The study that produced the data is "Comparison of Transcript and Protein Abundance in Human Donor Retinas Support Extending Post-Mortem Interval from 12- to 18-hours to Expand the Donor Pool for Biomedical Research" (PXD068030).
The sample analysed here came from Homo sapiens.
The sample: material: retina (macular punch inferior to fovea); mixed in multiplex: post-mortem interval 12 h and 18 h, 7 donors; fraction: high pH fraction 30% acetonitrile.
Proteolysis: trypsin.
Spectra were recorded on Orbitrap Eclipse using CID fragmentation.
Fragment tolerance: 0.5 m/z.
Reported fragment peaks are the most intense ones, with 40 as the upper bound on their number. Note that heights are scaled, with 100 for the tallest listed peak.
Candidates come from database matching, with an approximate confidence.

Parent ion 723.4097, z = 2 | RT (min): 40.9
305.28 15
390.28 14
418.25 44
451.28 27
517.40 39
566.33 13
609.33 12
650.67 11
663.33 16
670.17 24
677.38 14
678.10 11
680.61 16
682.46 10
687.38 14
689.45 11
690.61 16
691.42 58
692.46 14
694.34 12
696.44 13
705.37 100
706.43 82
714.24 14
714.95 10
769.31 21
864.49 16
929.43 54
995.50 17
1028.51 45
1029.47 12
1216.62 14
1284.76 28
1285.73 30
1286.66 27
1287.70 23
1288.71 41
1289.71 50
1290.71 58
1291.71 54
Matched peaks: 390.28 is a1+; 418.25 is b1+; 451.28 is y1+; 517.40 is b2+; 609.33 is y3+; 677.38 is b3+; 714.24 is p-H2O++; 769.31 is y4+; 929.43 is y5+; 995.50 is b6+; 1028.51 is y6+; 1029.47 is y6+ isotope
Putative peptide: [TMTpro]-LVC[Carbamidomethyl]C[Carbamidomethyl]SAK[TMTpro]
How sure: firm
Modifications: a TMTpro tag on the N-terminus, carbamidomethylation on C3, carbamidomethylation on C4 and a TMTpro tag on K7 | Monoisotopic mass: 1444.8027 Da | Precursor mass error: +1.5 ppm | Intensity explained: 28% | Bonds covered: 5 of 6 | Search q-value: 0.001 | Species: Homo sapiens | Specificity: one end was not made by the enzyme